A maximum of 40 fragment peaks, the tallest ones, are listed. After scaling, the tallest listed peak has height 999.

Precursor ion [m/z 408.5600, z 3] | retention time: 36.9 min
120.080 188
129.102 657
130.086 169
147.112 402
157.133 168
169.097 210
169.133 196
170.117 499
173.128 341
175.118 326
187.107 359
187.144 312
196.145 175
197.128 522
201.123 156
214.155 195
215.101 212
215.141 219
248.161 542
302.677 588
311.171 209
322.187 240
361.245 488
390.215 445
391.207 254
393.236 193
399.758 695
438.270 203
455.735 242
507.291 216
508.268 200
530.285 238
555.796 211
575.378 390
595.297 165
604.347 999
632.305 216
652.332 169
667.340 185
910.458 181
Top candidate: ISLSGVHHFAR
Conf.: 0.99
Competing matches: n/a
PTMs: none | Calculated mass: 1222.6571 Da | Precursor error: +0.9 ppm | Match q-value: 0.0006 | Protein's organism: Homo sapiens
Peak labels:
  175.12 y1
  530.29 y4
  667.34 y5
  910.46 y8
  455.74 y8 2+
  555.80 y10 2+
  201.12 b2
  173.13 a2
  120.08 imm. F

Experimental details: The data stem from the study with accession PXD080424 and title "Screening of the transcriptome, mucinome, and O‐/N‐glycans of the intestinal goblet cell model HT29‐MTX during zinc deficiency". This one is from Homo sapiens. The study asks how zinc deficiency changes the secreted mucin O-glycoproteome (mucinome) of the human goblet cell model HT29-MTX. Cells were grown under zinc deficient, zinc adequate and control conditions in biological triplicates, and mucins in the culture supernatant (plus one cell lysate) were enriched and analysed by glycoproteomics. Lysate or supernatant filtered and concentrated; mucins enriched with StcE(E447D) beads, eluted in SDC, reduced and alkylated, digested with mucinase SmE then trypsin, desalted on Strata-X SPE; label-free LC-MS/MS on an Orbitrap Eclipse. The digesting enzyme was trypsin. Fragment spectra were generated by HCD and measured on Orbitrap Eclipse.